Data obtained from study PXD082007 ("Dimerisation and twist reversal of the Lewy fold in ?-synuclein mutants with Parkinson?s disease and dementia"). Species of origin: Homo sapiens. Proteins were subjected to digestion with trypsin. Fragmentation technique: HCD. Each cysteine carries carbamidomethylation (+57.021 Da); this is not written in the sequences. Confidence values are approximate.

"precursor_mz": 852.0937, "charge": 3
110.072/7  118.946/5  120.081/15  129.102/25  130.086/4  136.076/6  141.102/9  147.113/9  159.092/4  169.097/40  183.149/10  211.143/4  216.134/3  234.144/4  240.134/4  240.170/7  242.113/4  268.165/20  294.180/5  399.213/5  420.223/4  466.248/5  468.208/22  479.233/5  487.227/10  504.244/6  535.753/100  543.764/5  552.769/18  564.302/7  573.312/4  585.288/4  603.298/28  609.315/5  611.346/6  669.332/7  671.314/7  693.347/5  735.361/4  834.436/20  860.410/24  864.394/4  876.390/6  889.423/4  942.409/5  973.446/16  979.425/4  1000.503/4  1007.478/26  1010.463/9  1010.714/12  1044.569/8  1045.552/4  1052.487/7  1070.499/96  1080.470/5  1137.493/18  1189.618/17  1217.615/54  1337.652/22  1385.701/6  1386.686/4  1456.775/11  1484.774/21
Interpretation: LTRESGTDFPIPAVPPGTDPETEK
Probability correct: 90%
Calculated monoisotopic mass: 2553.2599 Da
Precursor mass error: -0.2 ppm
Bond coverage: 10 of 23
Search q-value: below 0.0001
Residues the ladder does not order: L1-D8, P12-A13, G17-D19, P20-E23
Ions assigned: y1 = 147.113 | y5 = 603.298 | y8 = 876.390 | y9 = 973.446 | y9 2+ = 487.227 | y10 = 1070.499 | y10 2+ = 535.753 | y11 2+ = 585.288 | y13 = 1337.652 | y13 2+ = 669.332 | b8 = 860.410 | b9 = 1007.478 | b9 2+ = 504.244 | b10 2+ = 552.769 | b11 = 1217.615 | b11 2+ = 609.315 | b13 = 1385.701 | b14 = 1484.774 | y1-H2O = 129.102 | y1-NH3 = 130.086 | y10-H2O = 1052.487 | b10-H2O 2+ = 543.764 | a11 = 1189.618 | a14 = 1456.775 | int(PA-CO) = 141.102 | int(PA) = 169.097 | int(PI-CO) = 183.149 | int(PI) = 211.143 | int(PAV) = 268.165 | int(VPP) = 294.180 | int(PPGTD) = 468.208 | Imm-F = 120.081